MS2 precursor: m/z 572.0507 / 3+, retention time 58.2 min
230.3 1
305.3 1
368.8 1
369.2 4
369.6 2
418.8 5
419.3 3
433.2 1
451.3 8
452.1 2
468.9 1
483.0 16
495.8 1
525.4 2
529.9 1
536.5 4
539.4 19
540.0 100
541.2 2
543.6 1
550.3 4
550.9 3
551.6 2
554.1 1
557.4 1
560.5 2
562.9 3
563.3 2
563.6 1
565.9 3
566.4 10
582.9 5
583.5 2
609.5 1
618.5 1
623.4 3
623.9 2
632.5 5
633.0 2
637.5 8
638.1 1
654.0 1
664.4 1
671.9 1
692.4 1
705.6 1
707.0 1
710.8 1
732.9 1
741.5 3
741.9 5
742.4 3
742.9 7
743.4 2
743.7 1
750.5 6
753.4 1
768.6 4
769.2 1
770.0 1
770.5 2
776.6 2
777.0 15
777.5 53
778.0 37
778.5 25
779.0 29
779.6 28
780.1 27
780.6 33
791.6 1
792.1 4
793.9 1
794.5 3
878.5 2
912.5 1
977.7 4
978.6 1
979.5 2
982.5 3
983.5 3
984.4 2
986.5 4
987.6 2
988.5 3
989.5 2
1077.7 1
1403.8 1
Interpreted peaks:
ion	m/z
b1^2+	369.2
b2^2+	418.8
y1	451.3
y1 isotope	452.1
b3^2+	483.0
b4^2+	539.4
y2	550.3
precursor-18^3+	566.4
b5^2+	582.9
b6-18^2+	623.4
b6^2+	632.5
y3	637.5
y4	750.5
y6	977.7
y6 isotope	978.6
Putative peptide: [+304.2071]-K[+304.2071]VQLSVK[+304.2071]
Assignment confidence: probable
Formula: C60[13C]21H143N13[15N]6O19
Matched intensity: 17%
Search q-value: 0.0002
Protein match: Tyrosine-protein phosphatase non-receptor type 14 (PTPN14, Q15678)
Protein positions: 601-607
Order taken from the database: none

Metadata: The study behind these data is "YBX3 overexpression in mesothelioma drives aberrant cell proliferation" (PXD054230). Source organism: Homo sapiens. Conditions of this sample: material: cultured cells; mixed conditions: mesothelioma patient-derived cell lines 7T, 8T, 13T and healthy primary control cells. Proteolytic enzyme: trypsin. Note that the data were acquired on Orbitrap Fusion Lumos with CID fragmentation. Fragment m/z values are accurate only to about 0.5.